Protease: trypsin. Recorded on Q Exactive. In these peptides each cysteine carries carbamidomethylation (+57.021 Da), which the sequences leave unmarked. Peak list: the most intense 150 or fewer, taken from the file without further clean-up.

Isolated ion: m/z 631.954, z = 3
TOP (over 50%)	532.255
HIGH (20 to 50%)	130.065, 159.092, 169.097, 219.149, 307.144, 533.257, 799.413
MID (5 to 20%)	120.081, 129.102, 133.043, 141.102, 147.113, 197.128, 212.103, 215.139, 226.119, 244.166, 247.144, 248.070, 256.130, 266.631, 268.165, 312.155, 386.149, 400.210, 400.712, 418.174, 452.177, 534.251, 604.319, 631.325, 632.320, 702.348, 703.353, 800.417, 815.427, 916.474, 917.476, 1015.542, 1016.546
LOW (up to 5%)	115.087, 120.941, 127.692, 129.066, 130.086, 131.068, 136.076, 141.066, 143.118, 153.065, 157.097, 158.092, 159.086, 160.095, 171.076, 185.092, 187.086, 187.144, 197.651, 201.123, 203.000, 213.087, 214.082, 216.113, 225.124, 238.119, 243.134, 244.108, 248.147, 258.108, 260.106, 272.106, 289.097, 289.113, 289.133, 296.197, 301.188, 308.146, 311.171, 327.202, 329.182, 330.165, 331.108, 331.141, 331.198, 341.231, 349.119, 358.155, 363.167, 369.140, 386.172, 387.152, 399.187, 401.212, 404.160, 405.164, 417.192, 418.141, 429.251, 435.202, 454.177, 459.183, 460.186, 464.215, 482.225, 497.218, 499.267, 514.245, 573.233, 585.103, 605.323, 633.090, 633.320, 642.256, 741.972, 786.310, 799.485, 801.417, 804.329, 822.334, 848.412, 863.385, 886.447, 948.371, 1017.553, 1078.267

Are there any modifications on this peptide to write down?
No, nothing to report.

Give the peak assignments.
147.11 y1+ +K, 307.14 y2+ +C, 435.20 y3+ +Q, 532.26 y4+ +P, 266.63 y4++, 799.41 y7+ +PAV, 400.21 y7++, 886.45 y8+ +S, 243.13 b2+ +EL, 330.17 b3+ +S, 822.33 b8+, 129.10 y1-H2O+, 130.09 y1-NH3+, 289.13 y2-H2O+, 417.19 y3-H2O+, 418.17 y3-NH3+, 514.25 y4-H2O+, 225.12 b2-H2O+, 312.16 b3-H2O+, 573.23 b5-H2O+, 215.14 a2+, 141.10 internal-PA-CO, 157.10 internal-SP-CO, 169.10 internal-PA, 185.09 internal-SP, 197.13 internal-VP, 201.12 internal-LS, 216.11 internal-GW-CO, 226.12 internal-PQ, 238.12 internal-SPA-H2O, 244.11 internal-GW, 248.07 internal-SC, 256.13 internal-SPA, 268.17 internal-PAV, 289.10 internal-QC, 331.11 internal-SCT-H2O, 331.14 internal-SGW, 349.12 internal-SCT, 386.15 internal-PQC, 133.04 imm. C(cam), 159.09 imm. W, 160.10 imm. W isotope, 308.15 y2+ isotope, 387.15 internal-PQC isotope, 400.71 y7++ isotope, 401.21 y7++ 2nd isotope, 533.26 y4+ isotope, 800.42 y7+ isotope, 801.42 y7+ 2nd isotope

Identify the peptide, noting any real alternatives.
ELSCTSSGWSPAVPQCK
Confidence in the match: almost certain
Other possibilities: none

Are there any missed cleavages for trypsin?
Zero.